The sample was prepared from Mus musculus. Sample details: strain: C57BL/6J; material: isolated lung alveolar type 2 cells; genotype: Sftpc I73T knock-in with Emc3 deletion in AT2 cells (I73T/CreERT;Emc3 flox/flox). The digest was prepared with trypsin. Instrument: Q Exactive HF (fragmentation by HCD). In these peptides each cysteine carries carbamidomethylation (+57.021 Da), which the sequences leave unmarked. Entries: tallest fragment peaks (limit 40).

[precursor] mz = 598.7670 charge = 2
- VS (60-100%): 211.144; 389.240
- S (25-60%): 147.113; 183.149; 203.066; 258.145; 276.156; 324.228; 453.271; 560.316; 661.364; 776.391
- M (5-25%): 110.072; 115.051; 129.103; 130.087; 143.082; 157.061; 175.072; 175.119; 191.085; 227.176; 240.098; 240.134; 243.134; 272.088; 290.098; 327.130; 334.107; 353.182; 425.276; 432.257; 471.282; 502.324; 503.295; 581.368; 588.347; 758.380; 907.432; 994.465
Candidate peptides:
  SDSMDTGAGSIR: very strong, 99%
Modified residues: none; Formula: C45H77N15O21S; Mass error: +4.6 ppm; Matched intensity: 39%; Backbone bonds with an ion: 8 of 11; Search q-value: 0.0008; Protein match: ATPase inhibitor, mitochondrial (Atp5if1, O35143); Order not fixed by the main ion series: S1-D2, G9-I11
Matched peaks: 175.119 -> y1; 432.257 -> y4; 503.295 -> y5; 560.316 -> y6; 661.364 -> y7; 776.391 -> y8; 907.432 -> y9; 994.465 -> y10; 203.066 -> b2; 290.098 -> b3; 758.380 -> y8-H2O; 272.088 -> b3-H2O; 175.072 -> a2; 240.134 -> internal GSI-H2O; 258.145 -> internal GSI; 334.107 -> internal DSM